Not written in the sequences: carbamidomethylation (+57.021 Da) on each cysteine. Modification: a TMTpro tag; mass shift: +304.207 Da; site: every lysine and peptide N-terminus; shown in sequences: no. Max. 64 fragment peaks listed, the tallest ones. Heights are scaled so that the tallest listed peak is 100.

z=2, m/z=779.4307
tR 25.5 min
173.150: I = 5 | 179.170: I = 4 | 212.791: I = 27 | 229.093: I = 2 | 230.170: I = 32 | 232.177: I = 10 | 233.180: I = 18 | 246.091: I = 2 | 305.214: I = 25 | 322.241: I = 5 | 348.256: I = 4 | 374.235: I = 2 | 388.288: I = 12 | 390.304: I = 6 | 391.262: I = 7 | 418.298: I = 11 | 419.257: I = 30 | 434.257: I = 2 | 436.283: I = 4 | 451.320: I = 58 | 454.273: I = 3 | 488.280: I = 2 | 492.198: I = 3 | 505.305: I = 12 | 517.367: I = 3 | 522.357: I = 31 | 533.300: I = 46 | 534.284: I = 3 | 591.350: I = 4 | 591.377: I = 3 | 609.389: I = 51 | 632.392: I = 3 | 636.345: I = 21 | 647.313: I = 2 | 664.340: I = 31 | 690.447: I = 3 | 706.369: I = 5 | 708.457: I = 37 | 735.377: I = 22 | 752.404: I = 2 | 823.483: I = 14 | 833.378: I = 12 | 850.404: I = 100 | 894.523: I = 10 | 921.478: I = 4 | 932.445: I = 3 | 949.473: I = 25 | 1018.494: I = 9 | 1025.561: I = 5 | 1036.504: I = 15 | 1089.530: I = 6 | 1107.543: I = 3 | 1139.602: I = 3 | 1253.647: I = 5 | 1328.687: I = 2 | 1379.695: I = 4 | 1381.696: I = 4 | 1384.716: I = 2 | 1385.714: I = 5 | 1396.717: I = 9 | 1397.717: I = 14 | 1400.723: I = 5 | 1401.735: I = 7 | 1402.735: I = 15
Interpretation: NNMADVSAK
Assignment confidence: almost certain
PTMs: only the fixed ones; Mass error: -0.6 ppm; Protein match: RUS family member 1 (Rusf1, Q499P8); Residues: 220-228; Observed mass: 1556.847 Da; Order not shown by the fragments: none
Peak assignments: y1 451.32; y2 522.36; y3 609.39; y4 708.46; y5 823.48; y6 894.52; y7 1025.56; y8 1139.60; b1 419.26; b2 533.30; b3 664.34; b4 735.38; b5 850.40; b6 949.47; b7 1036.50; b8 1107.54; y3-18 591.38; y4-18 690.45; b3-17 647.31; b5-17 833.38; b6-17 932.45; b7-18 1018.49; b8-18 1089.53; a1 391.26; a2 505.31; a3 636.35; a6 921.48; int. NM 246.09; cleaved tag 305.21

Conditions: Sample source (organism): Rattus norvegicus. Digestion was done with trypsin. The mass spectrometer used was Orbitrap Fusion, with HCD as the fragmentation method.